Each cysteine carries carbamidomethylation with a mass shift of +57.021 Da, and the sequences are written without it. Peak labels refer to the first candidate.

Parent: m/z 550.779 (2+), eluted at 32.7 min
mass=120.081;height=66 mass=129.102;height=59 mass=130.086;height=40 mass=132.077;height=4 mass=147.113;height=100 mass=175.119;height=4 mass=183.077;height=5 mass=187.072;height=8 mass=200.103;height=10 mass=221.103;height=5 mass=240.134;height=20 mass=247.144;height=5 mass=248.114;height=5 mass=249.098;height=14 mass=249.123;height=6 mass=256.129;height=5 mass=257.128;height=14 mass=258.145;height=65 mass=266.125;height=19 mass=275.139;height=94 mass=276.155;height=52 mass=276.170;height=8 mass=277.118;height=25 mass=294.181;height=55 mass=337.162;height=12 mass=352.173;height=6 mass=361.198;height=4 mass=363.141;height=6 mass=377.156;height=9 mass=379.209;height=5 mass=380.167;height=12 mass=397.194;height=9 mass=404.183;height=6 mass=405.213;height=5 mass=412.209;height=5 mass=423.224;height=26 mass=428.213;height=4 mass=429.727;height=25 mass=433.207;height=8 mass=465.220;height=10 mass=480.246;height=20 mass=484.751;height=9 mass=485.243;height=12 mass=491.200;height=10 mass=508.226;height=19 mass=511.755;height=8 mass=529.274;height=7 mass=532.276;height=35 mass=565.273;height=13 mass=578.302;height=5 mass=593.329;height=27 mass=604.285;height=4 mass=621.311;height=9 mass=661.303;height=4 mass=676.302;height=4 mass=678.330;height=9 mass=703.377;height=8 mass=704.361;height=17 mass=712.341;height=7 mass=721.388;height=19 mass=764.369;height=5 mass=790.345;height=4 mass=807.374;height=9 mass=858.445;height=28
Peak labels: 147.11 (y1+ +K), 294.18 (y2+ +F), 423.22 (y3+ +E), 480.25 (y4+ +G), 593.33 (y5+ +L), 721.39 (y6+ +Q), 361.20 (y6++), 858.45 (y7+ +H), 429.73 (y7++), 380.17 (b3+ +(+43.01)-AQH), 508.23 (b4+ +Q), 621.31 (b5+ +L), 678.33 (b6+ +G), 807.37 (b7+ +E), 129.10 (y1-H2O+), 130.09 (y1-NH3+), 276.17 (y2-H2O+), 405.21 (y3-H2O+), 703.38 (y6-H2O+), 704.36 (y6-NH3+), 484.75 (y8-H2O++), 485.24 (y8-NH3++), 363.14 (b3-NH3+), 491.20 (b4-NH3+), 604.29 (b5-NH3+), 661.30 (b6-NH3+), 790.35 (b7-NH3+), 352.17 (a3+), 187.07 (internal-GE), 249.12 (internal-EF-CO), 266.13 (internal-QH), 277.12 (internal-EF), 379.21 (internal-HQL), 428.21 (internal-QLGE), 120.08 (imm F)
Plausible peptides:
* (+43.01)-AQHQLGEFK (confidence 0.99)
Modified residues: carbamylation on the N-terminus
Theoretical neutral mass: 1099.5411 Da
Order not fixed by the main ion series: A1-Q2

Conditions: Organism(s): Homo sapiens. Digest: trypsin. MS/MS fragmentation: HCD.